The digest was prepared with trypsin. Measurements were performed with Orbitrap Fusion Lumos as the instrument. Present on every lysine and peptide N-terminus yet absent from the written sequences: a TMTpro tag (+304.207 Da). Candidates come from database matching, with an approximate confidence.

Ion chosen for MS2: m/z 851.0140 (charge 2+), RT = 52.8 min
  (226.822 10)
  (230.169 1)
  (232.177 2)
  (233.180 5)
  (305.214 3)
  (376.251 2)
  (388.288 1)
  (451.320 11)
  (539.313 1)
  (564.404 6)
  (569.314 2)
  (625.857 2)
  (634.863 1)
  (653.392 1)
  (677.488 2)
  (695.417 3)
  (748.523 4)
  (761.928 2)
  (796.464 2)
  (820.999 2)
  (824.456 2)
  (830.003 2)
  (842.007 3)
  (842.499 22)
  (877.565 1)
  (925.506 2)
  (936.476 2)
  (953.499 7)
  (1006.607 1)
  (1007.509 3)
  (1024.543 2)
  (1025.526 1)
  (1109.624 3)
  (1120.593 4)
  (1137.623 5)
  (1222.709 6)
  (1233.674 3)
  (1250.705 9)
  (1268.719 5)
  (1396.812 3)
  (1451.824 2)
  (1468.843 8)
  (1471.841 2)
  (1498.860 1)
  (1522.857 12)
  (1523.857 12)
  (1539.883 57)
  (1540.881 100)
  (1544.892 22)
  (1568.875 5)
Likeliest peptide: AYREEAIIK
Est. probability: 99%
Also possible: -
Modified residues: only the fixed ones; Precursor error: +1.0 ppm; Matched intensity: 30%; Cleavages seen: 8 of 8; Stretches of unproven order: none
Peaks accounted for: {"cleaved tag": 305.214, "b1": 376.251, "y1": 451.320, "b2": 539.313, "y2": 564.404, "b7²⁺": 569.314, "b8²⁺": 625.857, "y3": 677.488, "b3": 695.417, "y4": 748.523, "a4": 796.464, "b4": 824.456, "precursor-H2O²⁺": 842.007, "precursor-NH3²⁺": 842.499, "y5": 877.565, "a5": 925.506, "b5-NH3": 936.476, "b5": 953.499, "y6": 1006.607, "b6-NH3": 1007.509, "b6": 1024.543, "a7": 1109.624, "b7-NH3": 1120.593, "b7": 1137.623, "a8": 1222.709, "b8-NH3": 1233.674, "b8": 1250.705}